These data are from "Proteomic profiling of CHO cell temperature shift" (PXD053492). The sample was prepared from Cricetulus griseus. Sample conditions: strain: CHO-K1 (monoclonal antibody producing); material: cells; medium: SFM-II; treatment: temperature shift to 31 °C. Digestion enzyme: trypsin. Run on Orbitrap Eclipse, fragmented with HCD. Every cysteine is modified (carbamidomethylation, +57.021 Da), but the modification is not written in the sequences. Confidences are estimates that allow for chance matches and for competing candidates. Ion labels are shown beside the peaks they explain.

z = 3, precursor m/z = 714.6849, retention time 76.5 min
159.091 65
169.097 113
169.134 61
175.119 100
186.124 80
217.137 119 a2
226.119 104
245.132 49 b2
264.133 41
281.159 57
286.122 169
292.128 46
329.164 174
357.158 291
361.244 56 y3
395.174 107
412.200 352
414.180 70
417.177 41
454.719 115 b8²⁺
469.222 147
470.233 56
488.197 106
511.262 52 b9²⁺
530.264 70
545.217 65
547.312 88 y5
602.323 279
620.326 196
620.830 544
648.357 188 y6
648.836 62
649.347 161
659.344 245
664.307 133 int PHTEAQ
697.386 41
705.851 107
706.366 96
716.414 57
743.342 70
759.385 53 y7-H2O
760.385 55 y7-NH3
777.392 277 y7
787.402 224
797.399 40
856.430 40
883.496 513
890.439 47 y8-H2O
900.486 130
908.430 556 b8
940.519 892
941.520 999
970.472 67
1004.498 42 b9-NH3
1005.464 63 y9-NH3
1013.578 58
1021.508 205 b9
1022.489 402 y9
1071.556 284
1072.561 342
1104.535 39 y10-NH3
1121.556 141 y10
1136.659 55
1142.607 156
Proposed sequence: IMPHTEAQIVNMETGELTK (90%)
Modifications: none
Elemental formula: C91H152N24O31S2
Calculated mass: 2141.0497 Da
Error: -7.8 ppm
Bond coverage: 8 of 18
Precursor neutral mass: 2141.033 Da
Likely co-fragmented peptide: MGPAMGPALGAGIER [z=2] - 175.119: y1 | 286.122: b3 | 357.158: b4 | 488.197: b5 | 545.217: b6 | 602.323: y6 | 883.496: y9 | 940.519: y10 | 1071.556: y11 | 1142.607: y12